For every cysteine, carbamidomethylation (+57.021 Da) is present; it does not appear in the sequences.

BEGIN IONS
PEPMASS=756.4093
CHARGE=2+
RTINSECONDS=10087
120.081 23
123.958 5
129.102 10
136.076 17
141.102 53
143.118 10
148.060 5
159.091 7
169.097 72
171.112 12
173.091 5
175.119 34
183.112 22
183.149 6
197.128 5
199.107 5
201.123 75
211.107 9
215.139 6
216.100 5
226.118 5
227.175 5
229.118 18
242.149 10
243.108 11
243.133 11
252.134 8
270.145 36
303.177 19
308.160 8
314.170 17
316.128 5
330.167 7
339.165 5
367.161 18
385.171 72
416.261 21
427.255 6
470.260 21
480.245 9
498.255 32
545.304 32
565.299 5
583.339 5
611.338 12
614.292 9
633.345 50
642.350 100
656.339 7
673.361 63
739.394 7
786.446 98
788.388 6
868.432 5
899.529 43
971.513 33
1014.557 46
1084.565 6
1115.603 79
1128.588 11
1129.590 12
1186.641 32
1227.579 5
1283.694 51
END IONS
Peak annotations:
y_1 +R 175.119
y_2 +Q 303.177
y_3 +L 416.261
y_4 +E 545.304
y_5 +Q 673.361
y_6 +L 786.446
y_7 +I 899.529
y_8 +D 1014.557
y_9 +T 1115.603
y_10 +A 1186.641
y_11 +P 1283.694
y_11++ 642.350
b_2 +EV 229.118
b_5 +PAT 498.255
y_5-NH3 656.339
y_11-H2O++ 633.345
b_2-H2O 211.107
b_3-H2O 308.160
b_5-H2O 480.245
a_2 201.123
a_5 470.260
int PA-CO 141.102
int PA 169.097
int AT 173.091
int VP 197.128
int EL-CO 215.139
int IL 227.175
int LQ 242.149
int EL 243.133
int PAT-H2O 252.134
int PAT 270.145
int TDI 330.167
int PATD 385.171
int PATDIL 611.338
Best match: EVPATDILQELQR [near certain, 99%]
Modified residues: none; Molecular formula: C65H110N18O23; Calculated monoisotopic mass: 1510.7991 Da; Mass error: +3.3 ppm; Bonds covered: 11 of 12; Observed mass: 1510.804 Da; Order not fixed by the main ion series: E1-V2

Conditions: The sample under study is from Phormidium sp. OSCR. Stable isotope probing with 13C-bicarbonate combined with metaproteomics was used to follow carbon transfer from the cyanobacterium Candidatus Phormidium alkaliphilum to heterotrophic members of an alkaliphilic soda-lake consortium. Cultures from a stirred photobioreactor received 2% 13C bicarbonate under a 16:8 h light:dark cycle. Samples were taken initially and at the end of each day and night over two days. Experimental condition: material: cell pellet; treatment: 13C-bicarbonate (2% 13C); setting: stirred photobioreactor, 16:8 h light:dark. The digestion used trypsin. Fragmentation: HCD; instrument: Q Exactive.